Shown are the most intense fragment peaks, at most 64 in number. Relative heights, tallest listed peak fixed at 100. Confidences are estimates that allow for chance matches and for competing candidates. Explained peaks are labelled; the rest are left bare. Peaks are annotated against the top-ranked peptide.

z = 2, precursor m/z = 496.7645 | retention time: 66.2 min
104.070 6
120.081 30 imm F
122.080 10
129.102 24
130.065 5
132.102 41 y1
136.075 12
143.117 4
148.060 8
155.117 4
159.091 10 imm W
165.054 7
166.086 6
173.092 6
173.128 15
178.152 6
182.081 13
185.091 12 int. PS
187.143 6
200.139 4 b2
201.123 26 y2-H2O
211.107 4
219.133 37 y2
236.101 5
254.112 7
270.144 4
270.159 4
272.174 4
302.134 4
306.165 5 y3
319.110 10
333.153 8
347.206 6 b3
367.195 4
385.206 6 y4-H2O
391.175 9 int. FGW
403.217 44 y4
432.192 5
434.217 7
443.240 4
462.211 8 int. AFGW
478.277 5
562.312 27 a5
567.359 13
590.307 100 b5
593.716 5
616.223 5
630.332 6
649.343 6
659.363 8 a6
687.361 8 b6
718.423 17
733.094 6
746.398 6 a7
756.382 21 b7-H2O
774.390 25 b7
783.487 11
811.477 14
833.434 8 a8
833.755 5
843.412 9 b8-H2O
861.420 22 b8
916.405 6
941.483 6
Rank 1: KAFGWPSSL (prob. 99%)
Mods: none
Elemental formula: C48H69N11O12
Theoretical neutral mass: 991.5127 Da
Error: +1.7 ppm
Intensity explained: 60%
Bonds covered: 6 of 8
Protein: Zinc finger protein 556 (ZNF556, Q9HAH1)
Protein positions: 322-330
Neutral mass: 991.514 Da

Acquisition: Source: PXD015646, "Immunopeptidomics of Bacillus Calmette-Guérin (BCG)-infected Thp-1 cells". Sample details: organism: Homo sapiens infected with Mycobacterium bovis BCG; strain: THP-1; material: macrophage-like cells (PMA-differentiated); treatment: infection with BCG-GFP; extract: HLA class I-bound peptides (W6/32 immunoprecipitation); fraction: pooled odd HPLC fractions. The peptides were not produced by a protease digestion step. Instrument: Orbitrap Fusion Lumos.